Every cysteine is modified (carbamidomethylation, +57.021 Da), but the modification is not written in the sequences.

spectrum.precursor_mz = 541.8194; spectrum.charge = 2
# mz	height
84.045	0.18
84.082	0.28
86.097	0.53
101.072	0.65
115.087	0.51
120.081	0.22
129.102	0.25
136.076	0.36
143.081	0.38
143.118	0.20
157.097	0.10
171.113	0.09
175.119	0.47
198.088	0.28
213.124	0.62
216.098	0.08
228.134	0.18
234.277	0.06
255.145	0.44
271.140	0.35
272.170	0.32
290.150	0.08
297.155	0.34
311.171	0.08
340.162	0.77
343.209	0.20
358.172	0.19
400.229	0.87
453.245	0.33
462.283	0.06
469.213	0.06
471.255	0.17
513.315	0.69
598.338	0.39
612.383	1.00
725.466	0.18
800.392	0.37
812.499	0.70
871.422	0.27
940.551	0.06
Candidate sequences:
  (+43.01)-VQSLVLGAPR (secure, 99%)
Formula: C47H83N15O14 | Calculated monoisotopic mass: 1081.6244 Da | Mass error: -0.1 ppm
Matched peaks:
- y1, 175.119
- y2, 272.170
- y3, 343.209
- y4, 400.229
- y5, 513.315
- y6, 612.383
- y7, 725.466
- y8, 812.499
- y9, 940.551
- b1, 143.081
- b2, 271.140
- b3, 358.172
- b4, 471.255
- y2-NH3, 255.145
- b3-H2O, 340.162
- b4-H2O, 453.245
- a1, 115.087
- int LG-CO, 143.118
- int LG, 171.113
- int QS-H2O, 198.088
- int QS, 216.098
- imm Q-NH3, 84.045
- imm L/I, 86.097
- imm Q, 101.072

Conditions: Species: Homo sapiens. The sample: material: lung tissue; clinical group: lung squamous cell carcinoma tumor; method: label-free LC-MS/MS, Q Exactive, basic reversed-phase fractionation; fraction: bRPLC fraction 03. The enzyme used for digestion was trypsin. Fragmentation mode: HCD.